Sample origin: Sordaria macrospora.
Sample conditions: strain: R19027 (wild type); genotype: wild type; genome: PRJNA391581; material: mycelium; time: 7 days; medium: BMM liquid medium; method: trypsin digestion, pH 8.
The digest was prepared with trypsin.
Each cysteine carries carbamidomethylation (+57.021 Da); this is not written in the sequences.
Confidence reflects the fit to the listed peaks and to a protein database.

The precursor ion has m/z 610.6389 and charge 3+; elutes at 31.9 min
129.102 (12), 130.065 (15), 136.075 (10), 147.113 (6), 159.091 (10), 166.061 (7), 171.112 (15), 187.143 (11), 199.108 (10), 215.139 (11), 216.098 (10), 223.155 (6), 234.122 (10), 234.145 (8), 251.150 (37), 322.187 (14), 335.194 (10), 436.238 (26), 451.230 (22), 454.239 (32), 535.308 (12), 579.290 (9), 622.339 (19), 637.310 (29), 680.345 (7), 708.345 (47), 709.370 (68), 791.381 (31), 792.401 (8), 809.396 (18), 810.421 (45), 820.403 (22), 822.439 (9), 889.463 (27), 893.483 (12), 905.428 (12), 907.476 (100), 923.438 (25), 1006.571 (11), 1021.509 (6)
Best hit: LHAEWATNPTSSVTTSK, probability 99%
Molecular formula: C79H124N22O28
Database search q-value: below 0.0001
Protein match: Elongator complex protein 2 (SMACR_04413, A0A8S8ZPV1)
Protein's organism: Sordaria macrospora
Neutral mass: 1828.895 Da
Order not shown by the fragments: L1-H2
Assigned peaks: 147.113 [y1 +K] | 234.145 [y2 +S] | 335.194 [y3 +T] | 436.238 [y4 +T] | 535.308 [y5 +V] | 622.339 [y6 +S] | 709.370 [y7 +S] | 810.421 [y8 +T] | 907.476 [y9 +P] | 454.239 [y9^2] | 1021.509 [y10 +N] | 251.150 [b2 +LH] | 322.187 [b3 +A] | 451.230 [b4 +E] | 637.310 [b5 +W] | 708.345 [b6 +A] | 809.396 [b7 +T] | 923.438 [b8 +N] | 129.102 [y1-18] | 792.401 [y8-18] | 889.463 [y9-18] | 791.381 [b7-18] | 905.428 [b8-18] | 223.155 [a2] | 171.112 [internal PT-28] | 199.108 [internal PT] | 216.098 [internal TN] | 159.091 [imm W]